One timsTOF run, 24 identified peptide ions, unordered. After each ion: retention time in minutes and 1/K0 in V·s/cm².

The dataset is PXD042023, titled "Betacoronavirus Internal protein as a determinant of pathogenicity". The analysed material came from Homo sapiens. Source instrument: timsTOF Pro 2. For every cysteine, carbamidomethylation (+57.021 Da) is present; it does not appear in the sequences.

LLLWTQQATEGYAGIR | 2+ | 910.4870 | 45.0 min | 1.136
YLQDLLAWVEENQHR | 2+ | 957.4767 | 49.6 min | 1.223
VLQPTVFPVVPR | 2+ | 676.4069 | 42.5 min | 1.002
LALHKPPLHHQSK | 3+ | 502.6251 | 9.5 min | 0.793
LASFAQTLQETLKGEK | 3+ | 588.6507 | 41.8 min | 0.869
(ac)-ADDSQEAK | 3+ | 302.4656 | 21.5 min | 0.672
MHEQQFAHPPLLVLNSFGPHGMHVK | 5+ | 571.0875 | 38.7 min | 0.854
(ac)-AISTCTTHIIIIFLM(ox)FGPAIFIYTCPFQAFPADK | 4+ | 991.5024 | 56.1 min | 1.112
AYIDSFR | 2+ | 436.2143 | 26.6 min | 0.788
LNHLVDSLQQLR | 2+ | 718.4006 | 34.3 min | 1.027
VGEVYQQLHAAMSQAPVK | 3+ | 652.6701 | 37.7 min | 0.927
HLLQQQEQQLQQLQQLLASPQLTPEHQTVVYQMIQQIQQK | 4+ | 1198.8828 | 53.3 min | 1.105
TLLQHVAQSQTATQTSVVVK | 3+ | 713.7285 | 30.6 min | 0.966
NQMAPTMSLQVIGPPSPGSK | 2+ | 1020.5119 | 41.5 min | 1.200
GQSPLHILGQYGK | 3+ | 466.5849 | 31.8 min | 0.748
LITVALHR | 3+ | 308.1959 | 24.0 min | 0.685
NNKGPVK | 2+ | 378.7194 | 12.8 min | 0.778
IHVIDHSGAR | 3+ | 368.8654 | 9.8 min | 0.734
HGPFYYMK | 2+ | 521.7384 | 22.3 min | 0.857
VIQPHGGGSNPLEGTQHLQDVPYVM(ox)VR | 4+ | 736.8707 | 36.9 min | 0.999
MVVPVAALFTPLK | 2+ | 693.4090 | 52.6 min | 0.969
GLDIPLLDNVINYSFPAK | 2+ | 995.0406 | 56.6 min | 1.172
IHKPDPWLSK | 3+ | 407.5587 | 17.2 min | 0.747
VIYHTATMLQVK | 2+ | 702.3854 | 27.3 min | 0.995